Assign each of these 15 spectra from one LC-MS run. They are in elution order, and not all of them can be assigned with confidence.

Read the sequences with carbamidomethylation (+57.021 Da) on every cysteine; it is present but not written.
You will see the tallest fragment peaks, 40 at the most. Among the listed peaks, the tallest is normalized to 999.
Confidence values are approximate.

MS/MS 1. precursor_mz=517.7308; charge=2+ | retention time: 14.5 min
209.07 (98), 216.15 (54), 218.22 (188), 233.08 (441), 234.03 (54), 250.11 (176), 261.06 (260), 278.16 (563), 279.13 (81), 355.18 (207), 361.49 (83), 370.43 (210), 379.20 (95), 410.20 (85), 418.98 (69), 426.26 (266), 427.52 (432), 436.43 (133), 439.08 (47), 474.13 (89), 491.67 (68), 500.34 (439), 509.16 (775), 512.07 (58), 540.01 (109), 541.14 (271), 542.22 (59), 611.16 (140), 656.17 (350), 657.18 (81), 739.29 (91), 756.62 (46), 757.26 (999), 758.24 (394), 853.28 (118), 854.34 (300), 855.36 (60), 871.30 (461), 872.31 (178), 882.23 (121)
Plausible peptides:
1. YNTDDAHAK: 99%
PTMs: none | Neutral mass: 1033.447 Da
Peak identities:
218.22: y2
355.18: y3
426.26: y4
541.14: y5
656.17: y6
757.26: y7
871.30: y8
436.43: y8++
278.16: b2
379.20: b3
739.29: y7-H2O
853.28: y8-H2O
261.06: b2-NH3
250.11: a2
509.16: precursor-H2O++
542.22: y5 13C
657.18: y6 13C
758.24: y7 13C
872.31: y8 13C

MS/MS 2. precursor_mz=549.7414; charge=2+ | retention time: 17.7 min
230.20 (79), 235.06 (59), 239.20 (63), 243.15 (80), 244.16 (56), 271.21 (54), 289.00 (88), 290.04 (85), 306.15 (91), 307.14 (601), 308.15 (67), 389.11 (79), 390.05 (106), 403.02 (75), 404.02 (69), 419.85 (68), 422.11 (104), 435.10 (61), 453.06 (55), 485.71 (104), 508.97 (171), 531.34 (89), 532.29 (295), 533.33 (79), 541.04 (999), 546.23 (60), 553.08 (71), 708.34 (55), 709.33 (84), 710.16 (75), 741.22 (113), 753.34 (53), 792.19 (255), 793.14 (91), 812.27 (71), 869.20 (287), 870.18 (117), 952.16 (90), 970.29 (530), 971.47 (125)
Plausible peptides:
1. KTGAGMMDCK: 99%
PTMs: only the fixed ones | Neutral mass: 1097.468 Da
Peak identities:
307.14: y2
422.11: y3
553.08: y4
741.22: y6
812.27: y7
869.20: y8
435.10: y8++
970.29: y9
485.71: y9++
230.20: b2
546.23: b6
792.19: b8
952.16: b9
289.00: y2-H2O
541.04: precursor-H2O++
793.14: b8 13C
870.18: y8 13C
971.47: y9 13C

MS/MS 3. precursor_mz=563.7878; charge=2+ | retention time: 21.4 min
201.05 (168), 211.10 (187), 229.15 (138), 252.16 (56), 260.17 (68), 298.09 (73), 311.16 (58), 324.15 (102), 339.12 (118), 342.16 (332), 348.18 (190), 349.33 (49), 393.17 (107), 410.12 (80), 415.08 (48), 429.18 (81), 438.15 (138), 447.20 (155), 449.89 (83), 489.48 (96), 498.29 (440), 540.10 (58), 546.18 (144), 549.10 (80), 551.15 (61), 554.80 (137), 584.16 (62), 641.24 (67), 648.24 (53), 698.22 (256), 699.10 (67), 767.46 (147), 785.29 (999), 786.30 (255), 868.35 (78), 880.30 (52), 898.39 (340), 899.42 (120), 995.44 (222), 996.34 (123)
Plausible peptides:
1. MPISGGHVGGSK: 99%
PTMs: none | Neutral mass: 1125.561 Da
Peak identities:
348.18: y4
447.20: y5
584.16: y6
641.24: y7
698.22: y8
785.29: y9
393.17: y9++
898.39: y10
449.89: y10++
995.44: y11
498.29: y11++
229.15: b2
342.16: b3
429.18: b4
880.30: y10-H2O
211.10: b2-H2O
324.15: b3-H2O
201.05: a2
554.80: precursor-H2O++
699.10: y8 13C
786.30: y9 13C
899.42: y10 13C
996.34: y11 13C

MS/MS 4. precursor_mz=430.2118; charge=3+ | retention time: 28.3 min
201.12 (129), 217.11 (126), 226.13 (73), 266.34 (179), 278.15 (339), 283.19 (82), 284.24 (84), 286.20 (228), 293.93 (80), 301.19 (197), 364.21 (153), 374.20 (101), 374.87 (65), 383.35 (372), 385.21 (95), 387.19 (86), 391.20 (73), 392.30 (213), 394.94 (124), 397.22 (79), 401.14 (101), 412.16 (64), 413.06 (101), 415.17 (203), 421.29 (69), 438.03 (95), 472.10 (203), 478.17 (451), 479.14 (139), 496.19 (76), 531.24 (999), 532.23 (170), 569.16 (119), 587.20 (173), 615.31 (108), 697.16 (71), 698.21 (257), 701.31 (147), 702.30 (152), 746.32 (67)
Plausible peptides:
1. REEGDE(-h2o)ISLMK: 70%
2. REEGD(-h2o)EISLMK: 20%
Neutral mass: 1287.614 Da
Peak identities under the best match:
278.15: y2
391.20: y3
478.17: y4
702.30: y6
286.20: b2
415.17: b3
472.10: b4
587.20: b5
698.21: b6
374.20: y3-NH3
569.16: b5-H2O
387.19: a3
479.14: y4 13C

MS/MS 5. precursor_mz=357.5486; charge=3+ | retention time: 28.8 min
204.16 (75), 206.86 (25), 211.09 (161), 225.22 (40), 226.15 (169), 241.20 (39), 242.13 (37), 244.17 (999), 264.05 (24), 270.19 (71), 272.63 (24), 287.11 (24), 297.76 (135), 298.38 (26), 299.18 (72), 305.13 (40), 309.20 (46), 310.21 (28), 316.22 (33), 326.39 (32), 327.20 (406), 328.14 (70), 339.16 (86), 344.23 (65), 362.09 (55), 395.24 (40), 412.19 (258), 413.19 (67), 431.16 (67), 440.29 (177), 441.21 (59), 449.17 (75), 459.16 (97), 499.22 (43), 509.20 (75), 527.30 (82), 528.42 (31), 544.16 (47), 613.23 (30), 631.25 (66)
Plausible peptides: unknown
Neutral mass: 1069.624 Da

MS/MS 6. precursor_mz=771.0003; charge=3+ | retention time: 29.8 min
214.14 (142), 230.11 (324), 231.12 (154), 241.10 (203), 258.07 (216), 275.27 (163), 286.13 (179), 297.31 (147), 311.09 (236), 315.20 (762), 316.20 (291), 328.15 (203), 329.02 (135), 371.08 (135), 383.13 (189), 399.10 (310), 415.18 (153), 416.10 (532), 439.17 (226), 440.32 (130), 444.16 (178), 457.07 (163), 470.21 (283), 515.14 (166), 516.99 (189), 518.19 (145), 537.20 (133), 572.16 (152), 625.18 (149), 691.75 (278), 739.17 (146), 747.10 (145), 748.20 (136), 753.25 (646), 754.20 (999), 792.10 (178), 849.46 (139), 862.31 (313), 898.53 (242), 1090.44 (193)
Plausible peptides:
1. ADDNVVDAEYEEVNDDQN(deam)KK: 50%
2. ADDNVVDAEYEEVN(deam)DDQNKK: 25%
3. ADDNVVDAEYEEVNDDQ(deam)NKK: 20%
Neutral mass: 2309.979 Da
Peak identities under the best match:
275.27: y2
518.19: y4
862.31: y7
1090.44: y9
691.75: y11++
792.10: y13++
849.46: y14++
416.10: b4
515.14: b5
399.10: b4-NH3
258.07: b5++ or y2-NH3

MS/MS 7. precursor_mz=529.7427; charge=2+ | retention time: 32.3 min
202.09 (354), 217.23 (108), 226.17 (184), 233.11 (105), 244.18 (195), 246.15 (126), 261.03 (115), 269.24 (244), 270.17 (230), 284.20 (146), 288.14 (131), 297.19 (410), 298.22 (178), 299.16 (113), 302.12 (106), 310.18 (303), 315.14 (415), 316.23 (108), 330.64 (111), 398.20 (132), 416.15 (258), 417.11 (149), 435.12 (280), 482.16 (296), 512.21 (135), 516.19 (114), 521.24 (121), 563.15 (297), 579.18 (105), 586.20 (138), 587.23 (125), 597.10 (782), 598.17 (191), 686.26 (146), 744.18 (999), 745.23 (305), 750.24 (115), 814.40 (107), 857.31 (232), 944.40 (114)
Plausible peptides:
1. NSIFN(deam)GDKY: 99%
PTMs: deamidation on N5 | Neutral mass: 1057.471 Da
Peak identities:
310.18: y2
482.16: y4
597.10: y5
744.18: y6
857.31: y7
944.40: y8
202.09: b2
315.14: b3
579.18: y5-H2O
297.19: b3-H2O
598.17: y5 13C
745.23: y6 13C

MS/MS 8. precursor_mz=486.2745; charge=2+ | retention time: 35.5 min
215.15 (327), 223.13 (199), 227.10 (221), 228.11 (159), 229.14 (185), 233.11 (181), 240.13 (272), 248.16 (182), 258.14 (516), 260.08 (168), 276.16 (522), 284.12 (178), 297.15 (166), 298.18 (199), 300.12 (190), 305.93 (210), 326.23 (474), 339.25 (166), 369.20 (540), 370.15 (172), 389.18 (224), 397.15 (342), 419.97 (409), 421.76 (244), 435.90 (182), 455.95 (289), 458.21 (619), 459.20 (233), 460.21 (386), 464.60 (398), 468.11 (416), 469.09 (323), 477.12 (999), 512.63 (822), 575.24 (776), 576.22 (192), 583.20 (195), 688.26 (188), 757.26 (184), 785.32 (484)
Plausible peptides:
1. TLS(-h2o)IDAIEK: 90%
PTMs: dehydration on S3 | Neutral mass: 970.534 Da
Peak identities:
276.16: y2
389.18: y3
460.21: y4
575.24: y5
688.26: y6
757.26: y7
435.90: y8++
215.15: b2
284.12: b3
397.15: b4
583.20: b6
477.12: precursor-H2O++
576.22: y5 13C

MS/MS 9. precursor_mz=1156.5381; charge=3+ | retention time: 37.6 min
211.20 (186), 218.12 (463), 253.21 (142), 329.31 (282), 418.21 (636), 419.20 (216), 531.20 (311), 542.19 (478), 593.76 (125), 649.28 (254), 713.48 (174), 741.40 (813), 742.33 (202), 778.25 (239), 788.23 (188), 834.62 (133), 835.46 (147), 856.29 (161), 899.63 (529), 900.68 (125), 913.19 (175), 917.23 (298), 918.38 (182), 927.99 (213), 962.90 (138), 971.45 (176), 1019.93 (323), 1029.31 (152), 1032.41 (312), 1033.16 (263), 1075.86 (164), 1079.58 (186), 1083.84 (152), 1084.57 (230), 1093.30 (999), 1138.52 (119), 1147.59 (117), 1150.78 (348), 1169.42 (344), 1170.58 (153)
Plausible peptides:
1. IREEFLEDHQQENEGSNEPAEEDPLIAEAK at M+1: 85%
2. IREEFLEDHQQENEGSN(deam)EPAEEDPLIAEAK: 15%
PTMs: none | Neutral mass: 3466.592 Da (M+1 peak)
Peak identities under the best match:
218.12: y2
418.21: y4
531.20: y5
741.40: y7
856.29: y8
835.46: y16++
788.23: b6
917.23: b7
1032.41: b8
1169.42: b9
649.28: b10++
713.48: b11++
778.25: b12++
927.99: b15++
971.45: b16++
1093.30: b18++
253.21: b2-NH3
899.63: b14++ or y17++
1083.84: b18-H2O++ or b28+++
419.20: y4 13C
742.33: y7 13C
918.38: b7 13C
1170.58: b9 13C

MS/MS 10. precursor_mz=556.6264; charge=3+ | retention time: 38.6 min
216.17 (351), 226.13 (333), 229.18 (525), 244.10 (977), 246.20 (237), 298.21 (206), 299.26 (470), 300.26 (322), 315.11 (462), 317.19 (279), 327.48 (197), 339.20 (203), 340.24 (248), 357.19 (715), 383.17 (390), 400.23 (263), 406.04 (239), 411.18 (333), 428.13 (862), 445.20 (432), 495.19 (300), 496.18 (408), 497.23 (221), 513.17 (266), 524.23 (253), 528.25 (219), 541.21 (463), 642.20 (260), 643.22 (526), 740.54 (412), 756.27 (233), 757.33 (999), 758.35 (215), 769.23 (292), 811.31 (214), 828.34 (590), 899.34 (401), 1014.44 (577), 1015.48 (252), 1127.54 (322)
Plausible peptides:
1. LANEILDAANN(-nh3)TGAAVK: 65%
2. LANEILDAAN(-nh3)NTGAAVK: 10%
Neutral mass: 1666.857 Da
Peak identities under the best match:
246.20: y2
317.19: y3
445.20: y5
643.22: y7
757.33: y8
828.34: y9
899.34: y10
1014.44: y11
1127.54: y12
428.13: b4
541.21: b5
513.17: b10++
528.25: y6-H2O
811.31: y9-NH3
524.23: b5-NH3
400.23: a4
758.35: y8 13C
1015.48: y11 13C

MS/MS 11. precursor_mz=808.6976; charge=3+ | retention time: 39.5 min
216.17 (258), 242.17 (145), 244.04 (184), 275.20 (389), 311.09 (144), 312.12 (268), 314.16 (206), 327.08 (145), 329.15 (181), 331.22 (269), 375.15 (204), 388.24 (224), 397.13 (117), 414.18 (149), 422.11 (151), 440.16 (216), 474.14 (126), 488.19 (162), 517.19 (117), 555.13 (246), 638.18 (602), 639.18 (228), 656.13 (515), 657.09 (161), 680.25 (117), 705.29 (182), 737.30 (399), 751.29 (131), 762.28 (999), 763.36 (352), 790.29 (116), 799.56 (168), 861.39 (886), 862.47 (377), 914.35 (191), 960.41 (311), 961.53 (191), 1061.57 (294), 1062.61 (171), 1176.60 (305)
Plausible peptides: unassigned
Neutral mass: 2423.071 Da

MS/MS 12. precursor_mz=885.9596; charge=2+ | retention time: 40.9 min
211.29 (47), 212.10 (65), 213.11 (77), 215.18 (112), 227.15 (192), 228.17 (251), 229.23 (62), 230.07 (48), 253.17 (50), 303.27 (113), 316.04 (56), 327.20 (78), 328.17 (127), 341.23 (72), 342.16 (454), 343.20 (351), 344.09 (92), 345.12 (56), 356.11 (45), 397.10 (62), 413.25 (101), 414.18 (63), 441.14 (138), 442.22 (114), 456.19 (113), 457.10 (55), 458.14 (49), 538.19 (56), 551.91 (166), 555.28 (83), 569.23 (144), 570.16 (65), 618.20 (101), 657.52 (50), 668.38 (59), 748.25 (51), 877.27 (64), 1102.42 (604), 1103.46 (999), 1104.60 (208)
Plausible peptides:
1. ILDVQVPEEEWEKR at M+1: 99%
PTMs: none | Neutral mass: 1769.905 Da (M+1 peak)
Peak identities:
303.27: y2
618.20: y4
1102.42: y8
551.91: y8++
227.15: b2
342.16: b3
441.14: b4
569.23: b5
668.38: b6
748.25: b7-NH3
413.25: a4
570.16: b5 13C

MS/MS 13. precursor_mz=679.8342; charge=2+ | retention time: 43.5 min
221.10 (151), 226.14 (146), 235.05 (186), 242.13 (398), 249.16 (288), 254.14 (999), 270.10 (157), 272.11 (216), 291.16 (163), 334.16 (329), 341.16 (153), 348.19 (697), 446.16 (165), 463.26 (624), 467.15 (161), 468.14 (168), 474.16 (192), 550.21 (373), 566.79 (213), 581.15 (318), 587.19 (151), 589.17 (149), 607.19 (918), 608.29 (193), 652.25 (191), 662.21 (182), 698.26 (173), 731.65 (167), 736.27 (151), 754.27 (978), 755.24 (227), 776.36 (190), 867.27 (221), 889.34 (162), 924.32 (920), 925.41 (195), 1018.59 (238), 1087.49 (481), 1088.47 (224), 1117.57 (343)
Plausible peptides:
1. GTIYGLFGSN(deam)GSGK: 98%
PTMs: deamidation on N10 | Neutral mass: 1357.654 Da
Peak identities:
291.16: y3
348.19: y4
463.26: y5
550.21: y6
607.19: y7
754.27: y8
867.27: y9
924.32: y10
1087.49: y11
272.11: b3
446.16: y5-NH3
589.17: y7-H2O
736.27: y8-H2O
254.14: b3-H2O
474.16: b5-H2O
587.19: b6-H2O
608.29: y7 13C
755.24: y8 13C
925.41: y10 13C
1088.47: y11 13C

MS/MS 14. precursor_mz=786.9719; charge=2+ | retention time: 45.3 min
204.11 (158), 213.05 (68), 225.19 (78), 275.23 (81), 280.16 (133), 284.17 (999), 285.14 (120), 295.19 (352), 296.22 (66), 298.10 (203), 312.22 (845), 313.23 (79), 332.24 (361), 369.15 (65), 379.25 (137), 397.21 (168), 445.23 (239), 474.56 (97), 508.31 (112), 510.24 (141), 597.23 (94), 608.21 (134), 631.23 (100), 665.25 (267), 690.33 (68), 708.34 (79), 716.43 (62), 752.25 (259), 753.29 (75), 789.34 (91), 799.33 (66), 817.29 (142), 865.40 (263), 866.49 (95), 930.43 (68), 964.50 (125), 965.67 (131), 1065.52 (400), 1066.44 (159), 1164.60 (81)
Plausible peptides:
1. K(but)IPVTVLSGYLGAGK: 90%
PTMs: butyrylation on K1 | Neutral mass: 1571.929 Da
Peak identities:
204.11: y2
275.23: y3
332.24: y4
445.23: y5
608.21: y6
665.25: y7
752.25: y8
865.40: y9
964.50: y10
1065.52: y11
1164.60: y12
631.23: y13++
312.22: b2
508.31: b4
708.34: b6
965.67: b9
295.19: b2-NH3
690.33: b6-H2O
284.17: a2
753.29: y8 13C
866.49: y9 13C
1066.44: y11 13C

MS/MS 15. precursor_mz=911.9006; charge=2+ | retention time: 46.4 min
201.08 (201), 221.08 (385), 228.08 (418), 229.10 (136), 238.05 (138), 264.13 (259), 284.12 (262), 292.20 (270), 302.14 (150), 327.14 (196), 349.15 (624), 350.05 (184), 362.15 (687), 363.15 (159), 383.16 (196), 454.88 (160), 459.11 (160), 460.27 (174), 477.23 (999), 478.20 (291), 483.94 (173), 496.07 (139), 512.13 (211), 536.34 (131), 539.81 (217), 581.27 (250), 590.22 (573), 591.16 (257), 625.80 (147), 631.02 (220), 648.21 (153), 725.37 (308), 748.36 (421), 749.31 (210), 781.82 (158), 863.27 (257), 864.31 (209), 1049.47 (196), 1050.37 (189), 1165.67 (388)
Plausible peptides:
1. GYQYFDWDGTIN(deam)GGTK: 95%
PTMs: deamidation on N12 | Neutral mass: 1821.787 Da
Peak identities:
362.15: y4
477.23: y5
590.22: y6
748.36: y8
863.27: y9
1049.47: y10
221.08: b2
349.15: b3
512.13: b4
459.11: y5-H2O
460.27: y5-NH3
350.05: b3 13C
363.15: y4 13C
478.20: y5 13C
591.16: y6 13C
749.31: y8 13C

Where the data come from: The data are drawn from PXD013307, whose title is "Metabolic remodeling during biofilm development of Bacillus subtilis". Organism(s): Bacillus subtilis subsp. subtilis NCIB 3610 = ATCC 6051 = DSM 10. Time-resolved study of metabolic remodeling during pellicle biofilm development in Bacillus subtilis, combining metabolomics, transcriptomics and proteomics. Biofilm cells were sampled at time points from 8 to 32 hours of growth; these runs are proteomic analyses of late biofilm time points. For digestion, trypsin was used. Ions fragmented via HCD. Fragment masses are of low resolution, good to about 0.5 m/z.